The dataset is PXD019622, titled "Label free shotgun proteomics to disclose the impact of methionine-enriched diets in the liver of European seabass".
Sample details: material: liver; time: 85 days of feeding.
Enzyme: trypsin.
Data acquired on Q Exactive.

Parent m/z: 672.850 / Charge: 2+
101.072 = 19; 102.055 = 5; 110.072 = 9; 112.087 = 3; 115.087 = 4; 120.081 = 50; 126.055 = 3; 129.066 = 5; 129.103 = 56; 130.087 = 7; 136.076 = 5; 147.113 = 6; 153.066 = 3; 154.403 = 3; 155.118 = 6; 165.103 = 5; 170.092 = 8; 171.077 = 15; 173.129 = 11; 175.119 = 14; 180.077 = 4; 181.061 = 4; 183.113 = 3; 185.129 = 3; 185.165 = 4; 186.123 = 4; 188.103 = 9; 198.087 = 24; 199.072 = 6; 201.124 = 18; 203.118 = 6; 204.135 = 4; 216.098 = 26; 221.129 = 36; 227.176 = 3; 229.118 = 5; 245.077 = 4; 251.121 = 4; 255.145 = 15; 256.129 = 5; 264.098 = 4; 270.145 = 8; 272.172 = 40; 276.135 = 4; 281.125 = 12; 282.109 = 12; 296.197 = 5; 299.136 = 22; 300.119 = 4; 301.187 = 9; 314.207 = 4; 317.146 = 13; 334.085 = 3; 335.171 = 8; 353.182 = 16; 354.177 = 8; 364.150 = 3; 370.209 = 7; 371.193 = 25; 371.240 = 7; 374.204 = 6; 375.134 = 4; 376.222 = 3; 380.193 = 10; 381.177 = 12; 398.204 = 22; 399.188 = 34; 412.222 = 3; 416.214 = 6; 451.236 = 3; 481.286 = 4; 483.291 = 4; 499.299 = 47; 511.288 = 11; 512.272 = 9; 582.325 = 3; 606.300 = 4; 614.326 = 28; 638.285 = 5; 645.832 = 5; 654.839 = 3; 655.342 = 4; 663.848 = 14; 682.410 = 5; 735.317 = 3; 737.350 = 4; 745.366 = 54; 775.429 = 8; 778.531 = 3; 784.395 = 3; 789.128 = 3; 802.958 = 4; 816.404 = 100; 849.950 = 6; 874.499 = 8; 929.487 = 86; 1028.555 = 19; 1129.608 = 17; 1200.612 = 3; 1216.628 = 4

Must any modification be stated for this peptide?
No, nothing to report.

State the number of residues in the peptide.
The peptide has 12 residues.

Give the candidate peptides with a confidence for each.
QSTVLAMDQVPR (confidence 0.99)

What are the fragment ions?
a1 101.072
imm(R-17) 112.087
internal TV-28 173.129
y1 175.119
internal TV-18 183.113
internal LA 185.129
a2 188.103
b2-18 198.087
b2-17 199.072
internal TV 201.124
b2 216.098
y2-17 255.145
y2 272.172
internal TVL-18 296.197
b3-18 299.136
b3-17 300.119
internal TVL 314.207
b3 317.146
y3 371.240
internal MDQ 375.134
b4-18 398.204
b4-17 399.188
b4 416.214
y4-18 481.286
y4 499.299
b5-18 511.288
b5-17 512.272
b6-18 582.325
y5 614.326
parent-18^2 663.848
y6 745.366
y7 816.404
y8 929.487
y9 1028.555
y10 1129.608
y11 1216.628

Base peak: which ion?
m/z 816.404 = y7; the last 7 residues (AMDQVPR), charge 1+.

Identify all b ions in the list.
b2, b3 and b4.